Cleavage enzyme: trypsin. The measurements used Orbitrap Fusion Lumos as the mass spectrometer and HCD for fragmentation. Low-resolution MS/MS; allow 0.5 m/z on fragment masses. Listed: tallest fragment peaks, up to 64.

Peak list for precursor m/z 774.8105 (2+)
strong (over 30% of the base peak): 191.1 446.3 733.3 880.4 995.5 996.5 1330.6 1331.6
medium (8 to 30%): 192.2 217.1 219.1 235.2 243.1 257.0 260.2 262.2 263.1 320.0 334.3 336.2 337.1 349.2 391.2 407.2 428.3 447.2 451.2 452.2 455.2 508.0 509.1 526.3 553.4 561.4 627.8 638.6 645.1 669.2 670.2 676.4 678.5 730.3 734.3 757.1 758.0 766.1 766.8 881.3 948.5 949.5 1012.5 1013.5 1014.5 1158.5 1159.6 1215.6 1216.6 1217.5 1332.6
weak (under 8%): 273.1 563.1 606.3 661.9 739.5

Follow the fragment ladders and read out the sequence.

Precursor at m/z 774.8105 and 2+, hence neutral mass 1547.606 Da.

y ladder from the C-terminus, baseline water + proton = 19.018:
y2 262.2: +243.2 = tentatively D + K/Q, or E + N, or G + W, or R + S, order unknown
y3 349.2: +87.0 = S
y4 446.3: +97.1 = P
y5 561.4: +115.1 = D
y6 676.4: +115.0 = D
y7 733.3: +56.9 = G
y8 880.4: +147.1 = F
y9 995.5: +115.1 = D
y10 1158.5: +163.0 = Y
y11 1215.6: +57.1 = G
y12 1330.6: +115.0 = D
Gap between the last y ion and the whole peptide (MH+): 218.0 = tentatively A + F, or A + M(+15.99), or C + D, or M + S, order unknown

b ions: N-terminus first, starting mass one proton (1.007):
b2 219.1: +218.1 = tentatively A + F, or A + M(+15.99), or C + D, or M + S, order unknown
b3 334.3: +115.2 = D
b4 391.2: +56.9 = G
b6 669.2: +278.0 = tentatively D + Y, or F + M, or M + M(+15.99), order unknown

Sequence with mass gaps: (218.1 Da)DGYDFGDDPS(243.2 Da).

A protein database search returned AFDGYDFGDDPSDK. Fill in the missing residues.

Gap 218.1 -> AF (218.106)
Gap 243.2 -> DK (243.122)
Total: 1547.605 Da calculated, 1547.606 Da from the precursor.

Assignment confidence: high, 99%
Ions assigned:
mz,ion
262.2,y2
349.2,y3
446.3,y4
561.4,y5
676.4,y6
733.3,y7
880.4,y8
995.5,y9
1158.5,y10
1215.6,y11
1330.6,y12
739.5,y13^2
219.1,b2
334.3,b3
391.2,b4
669.2,b6
428.3,y4-H2O
191.1,a2
526.3,a5
766.1,prec-H2O^2
447.2,y4 M+1
734.3,y7 M+1
881.3,y8 M+1
996.5,y9 M+1
1159.6,y10 M+1
1216.6,y11 M+1